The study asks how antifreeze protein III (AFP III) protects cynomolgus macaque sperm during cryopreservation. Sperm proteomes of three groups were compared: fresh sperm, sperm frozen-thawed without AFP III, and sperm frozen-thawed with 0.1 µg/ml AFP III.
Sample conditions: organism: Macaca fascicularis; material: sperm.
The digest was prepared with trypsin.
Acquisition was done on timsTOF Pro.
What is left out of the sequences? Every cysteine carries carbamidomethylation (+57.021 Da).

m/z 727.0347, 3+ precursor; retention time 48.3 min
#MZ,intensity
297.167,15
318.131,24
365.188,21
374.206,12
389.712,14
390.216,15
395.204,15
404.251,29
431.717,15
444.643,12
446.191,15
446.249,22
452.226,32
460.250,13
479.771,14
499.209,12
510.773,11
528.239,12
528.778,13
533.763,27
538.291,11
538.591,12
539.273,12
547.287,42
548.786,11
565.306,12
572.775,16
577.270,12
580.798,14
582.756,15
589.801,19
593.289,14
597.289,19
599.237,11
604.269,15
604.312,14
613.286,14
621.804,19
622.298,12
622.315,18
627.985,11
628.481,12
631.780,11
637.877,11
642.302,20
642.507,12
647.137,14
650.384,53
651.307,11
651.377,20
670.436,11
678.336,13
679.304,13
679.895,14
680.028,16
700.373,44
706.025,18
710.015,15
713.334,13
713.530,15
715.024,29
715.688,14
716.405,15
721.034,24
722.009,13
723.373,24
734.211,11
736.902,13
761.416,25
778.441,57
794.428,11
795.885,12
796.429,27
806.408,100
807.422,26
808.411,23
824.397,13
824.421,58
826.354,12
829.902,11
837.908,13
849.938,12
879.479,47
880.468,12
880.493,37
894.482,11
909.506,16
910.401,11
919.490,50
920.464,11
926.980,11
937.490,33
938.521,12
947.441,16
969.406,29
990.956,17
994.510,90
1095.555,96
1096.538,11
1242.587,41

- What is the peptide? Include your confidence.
  NLHSITGTLM(ox)TDTQFVSAVK, 99%

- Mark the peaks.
  365.188 [b3]; 404.251 [y4]; 452.226 [b4]; 460.250 [b9-H2O^2+]; 533.763 [b10-H2O^2+]; 539.273 [y10-H2O^2+]; 547.287 [b5-H2O]; 565.306 [b5]; 589.801 [y11-CH4SO^2+]; 593.289 [b11^2+]; 613.286 [y11-NH3^2+]; 621.804 [y11^2+]; 642.302 [b12-NH3^2+]; 650.384 [y6]; 678.336 [y12^2+]; 721.034 [precursor-H2O^3+]; 723.373 [b7]; 761.416 [y7-NH3]; 778.441 [y7]; 796.429 [a8]; 806.408 [b8-H2O]; 824.421 [b8]; 829.902 [b15-H2O^2+]; 879.479 [y8]; 909.506 [a9]; 919.490 [b9-H2O]; 920.464 [b9-NH3]; 937.490 [b9]; 994.510 [y9]; 1095.555 [y10]; 1242.587 [y11]

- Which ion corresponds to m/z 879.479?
  The ion observed at m/z 879.479 is y8. It represents the last 8 residues (TQFVSAVK), charge 1+.